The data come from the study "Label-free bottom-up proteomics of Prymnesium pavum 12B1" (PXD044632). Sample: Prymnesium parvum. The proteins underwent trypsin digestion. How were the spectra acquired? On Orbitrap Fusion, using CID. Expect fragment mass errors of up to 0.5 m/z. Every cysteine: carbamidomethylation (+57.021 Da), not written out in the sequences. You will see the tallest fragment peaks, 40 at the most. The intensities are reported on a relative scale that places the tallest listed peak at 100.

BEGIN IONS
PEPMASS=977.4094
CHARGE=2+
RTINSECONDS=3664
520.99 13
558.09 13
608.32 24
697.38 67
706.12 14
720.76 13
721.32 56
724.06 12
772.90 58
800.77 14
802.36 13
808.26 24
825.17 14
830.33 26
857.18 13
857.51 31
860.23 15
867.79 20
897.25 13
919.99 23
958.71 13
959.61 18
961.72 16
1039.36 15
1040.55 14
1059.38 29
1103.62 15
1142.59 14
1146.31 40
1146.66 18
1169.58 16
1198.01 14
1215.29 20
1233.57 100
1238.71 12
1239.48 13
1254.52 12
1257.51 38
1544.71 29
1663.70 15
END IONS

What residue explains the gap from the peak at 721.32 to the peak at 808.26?
The spacing comes out at 86.94. That corresponds to serine (S), residue mass 87.03.

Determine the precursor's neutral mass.
1952.804 Da. Working: subtract the proton mass 1.00728 from the m/z, then multiply by 2.

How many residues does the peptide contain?
Peptide length = 18 residues.

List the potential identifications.
MYDPTLSSSDCPPPDGSK, confident

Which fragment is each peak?
608.32: b5+, 697.38: y7+, 721.32: b6+, 772.90: y15++, 808.26: b7+, 830.33: y16++, 857.51: y8+, 1059.38: y10+, 1146.31: y11+, 1233.57: y12+, 1239.48: b11-H2O+, 1257.51: b11+, 1544.71: y15+, 1663.70: b15+

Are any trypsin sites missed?
None were missed.

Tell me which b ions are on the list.
b5, b6, b7, b11 and b15.